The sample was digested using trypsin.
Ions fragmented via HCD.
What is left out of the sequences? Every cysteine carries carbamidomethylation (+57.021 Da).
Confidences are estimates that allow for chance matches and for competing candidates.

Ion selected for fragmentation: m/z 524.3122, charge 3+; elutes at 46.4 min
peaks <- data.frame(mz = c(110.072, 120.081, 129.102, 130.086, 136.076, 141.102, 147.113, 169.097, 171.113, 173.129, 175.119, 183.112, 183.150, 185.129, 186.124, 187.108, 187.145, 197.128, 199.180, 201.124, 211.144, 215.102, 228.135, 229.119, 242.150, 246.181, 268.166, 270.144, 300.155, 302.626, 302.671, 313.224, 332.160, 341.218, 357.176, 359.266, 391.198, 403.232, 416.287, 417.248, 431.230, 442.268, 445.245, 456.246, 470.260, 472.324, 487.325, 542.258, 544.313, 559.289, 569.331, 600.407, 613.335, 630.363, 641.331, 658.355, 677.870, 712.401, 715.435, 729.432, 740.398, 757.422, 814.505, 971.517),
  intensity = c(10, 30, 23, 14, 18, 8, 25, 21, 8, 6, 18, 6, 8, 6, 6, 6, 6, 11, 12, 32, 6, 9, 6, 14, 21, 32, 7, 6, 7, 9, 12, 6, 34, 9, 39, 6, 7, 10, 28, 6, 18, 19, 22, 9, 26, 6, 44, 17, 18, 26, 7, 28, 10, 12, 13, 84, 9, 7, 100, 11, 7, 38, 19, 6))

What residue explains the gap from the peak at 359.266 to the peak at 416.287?
The residue matching the gap of 57.021 is glycine (G), residue mass 57.021.

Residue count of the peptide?
It has 15 residues.

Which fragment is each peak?
715.435 -> y7 | 658.355 -> b6 | 487.325 -> y5 | 357.176 -> int(DIAG) | 757.422 -> b7 | 332.160 -> int(PAY) | 246.181 -> y2 | 201.124 -> int(DI-CO) | 600.407 -> y6 | 416.287 -> y4 | 559.289 -> int(PAYLN) | 147.113 -> y1 | 129.102 -> y1-H2O | 445.245 -> int(PAYL) | 242.150 -> int(IAG) | 169.097 -> int(PA) | 814.505 -> y8 | 136.076 -> Y immonium | 431.230 -> b4 | 544.313 -> b5 | 130.086 -> y1-NH3 | 229.119 -> int(DI) | 641.331 -> b6-NH3 | 630.363 -> a6 | 729.432 -> a7 | 197.128 -> b2 | 403.232 -> a4 | 215.102 -> int(VD) | 341.218 -> int(AGLV) | 171.113 -> int(GL) | 141.102 -> int(PA-CO) | 740.398 -> b7-NH3 | 268.166 -> b3 | 391.198 -> int(YLN) | 300.155 -> int(DIA) | 187.108 -> int(VD-CO) | 971.517 -> b9 | 228.135 -> int(LN) | 185.129 -> int(IA) | 359.266 -> y3

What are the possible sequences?
VPAYLNVVDIAGLVK (very strong, 99%)

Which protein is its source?
Obg-like ATPase 1 (A0A068Y7Q6), residues 102 to 116.